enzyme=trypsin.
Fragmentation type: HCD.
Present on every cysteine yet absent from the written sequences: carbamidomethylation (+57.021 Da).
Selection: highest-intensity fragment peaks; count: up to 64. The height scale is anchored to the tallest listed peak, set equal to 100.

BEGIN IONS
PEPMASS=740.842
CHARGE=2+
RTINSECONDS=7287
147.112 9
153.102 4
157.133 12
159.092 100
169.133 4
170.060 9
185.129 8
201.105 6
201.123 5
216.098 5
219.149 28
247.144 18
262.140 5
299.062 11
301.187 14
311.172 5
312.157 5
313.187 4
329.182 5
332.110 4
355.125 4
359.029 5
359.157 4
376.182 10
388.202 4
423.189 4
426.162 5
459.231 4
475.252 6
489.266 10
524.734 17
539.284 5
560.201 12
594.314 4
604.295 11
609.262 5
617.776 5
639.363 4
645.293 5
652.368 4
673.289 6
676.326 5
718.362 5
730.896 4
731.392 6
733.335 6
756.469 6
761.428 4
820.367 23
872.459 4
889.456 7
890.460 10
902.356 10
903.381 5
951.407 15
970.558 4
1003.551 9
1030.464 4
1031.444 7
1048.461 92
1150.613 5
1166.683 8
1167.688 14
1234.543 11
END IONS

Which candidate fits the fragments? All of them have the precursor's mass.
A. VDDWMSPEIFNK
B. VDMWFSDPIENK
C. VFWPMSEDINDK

The answer is VFWPMSEDINDK, option C.

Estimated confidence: 0.99
Assigned peaks:
147.112 y1+
262.140 y2+
376.182 y3+
489.266 y4+
604.295 y5+
733.335 y6+
820.367 y7+
951.407 y8+
1048.461 y9+
524.734 y9++
1234.543 y10+
617.776 y10++
247.144 b2+
359.157 y3-NH3+
1031.444 y9-NH3+
609.262 y10-NH3++
219.149 a2+
332.110 internal SED
560.201 internal PMSED
673.289 internal PMSEDI
159.092 imm(W)
Probably mixed in: QSLFIETAIDNVK/2 at m/z 739.40, with b2+ 216.098, b3+ 329.182, y4+ 475.252, y8+ 889.456, b8+ 890.460, b9+ 1003.551